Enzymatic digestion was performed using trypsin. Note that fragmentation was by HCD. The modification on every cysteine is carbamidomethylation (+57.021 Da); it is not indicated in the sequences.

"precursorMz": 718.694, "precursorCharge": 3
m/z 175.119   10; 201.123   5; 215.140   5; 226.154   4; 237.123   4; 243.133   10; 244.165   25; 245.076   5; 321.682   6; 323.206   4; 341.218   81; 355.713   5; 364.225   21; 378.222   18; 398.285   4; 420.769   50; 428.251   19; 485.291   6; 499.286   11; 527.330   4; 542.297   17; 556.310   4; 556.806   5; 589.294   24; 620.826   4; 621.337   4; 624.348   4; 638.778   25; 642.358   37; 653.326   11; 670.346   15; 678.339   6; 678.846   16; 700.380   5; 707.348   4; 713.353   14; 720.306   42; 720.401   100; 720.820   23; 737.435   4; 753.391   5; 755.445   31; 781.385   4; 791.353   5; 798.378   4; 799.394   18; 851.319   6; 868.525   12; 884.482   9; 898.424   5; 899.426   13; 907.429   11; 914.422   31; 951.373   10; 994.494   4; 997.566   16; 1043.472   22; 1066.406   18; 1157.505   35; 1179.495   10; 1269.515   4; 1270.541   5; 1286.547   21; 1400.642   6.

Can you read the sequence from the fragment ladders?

Precursor m/z 718.694, charge 3+, neutral mass 2153.060 Da.

The y series is read from the C-terminus and starts from water plus a proton (19.018):
y2 244.165: +225.147 = possibly K + P
y3 341.218: +97.053 = P
y4 428.251: +87.033 = S
y5 542.297: +114.046 = N
y6 670.346: +128.049 = Q
y7 799.394: +129.048 = E
y8 914.422: +115.028 = D
y9 1043.472: +129.050 = E
y10 1157.505: +114.033 = N
y11 1286.547: +129.042 = E
End of the y ladder to MH+: 867.52 = an unresolved gap

Stepping through the b ions from the N-terminus, beginning from a proton (1.007):
b(n) 398.285: +397.278 = an unresolved gap
b(n) 527.330: +129.045 = E
b(n) 642.358: +115.028 = D
b(n) 755.445: +113.087 = L/I
b(n) 868.525: +113.080 = L/I
b(n) 997.566: +129.041 = E

Sequence with mass gaps: [397.278 Da]EDLLENEDEQNSP[225.147 Da]. L stands for leucine or isoleucine, which have the same mass.

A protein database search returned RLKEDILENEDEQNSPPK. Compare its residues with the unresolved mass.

RLK weighs 397.280, for the gap of 397.278.
PK weighs 225.148, for the gap of 225.147.
Its calculated mass is 2153.060 Da, and the precursor gives 2153.060.

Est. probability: 99%
Ion assignments: 341.218 y3, 642.358 b5, 1157.505 y10, 914.422 y8, 755.445 b6, 244.165 y2, 1043.472 y9, 1286.547 y11, 428.251 y4, 799.394 y7, 378.222 b6(2+), 542.297 y5, 997.566 b8, 670.346 y6, 868.525 b7, 499.286 b8(2+), 907.429 b15(2+), 653.326 y6-NH3, 243.133 LE internal, 678.339 b11(2+), 321.682 b5(2+), 215.140 LE-CO internal, 898.424 b15-H2O(2+), 245.076 ED internal, 620.826 b10(2+), 323.206 y3-H2O, 226.154 y2-H2O, 1269.515 y11-NH3, 527.330 b4, 781.385 y7-H2O, 624.348 b5-H2O, 737.435 b6-H2O, 798.378 b13-NH3(2+), 556.310 b9(2+), 398.285 b3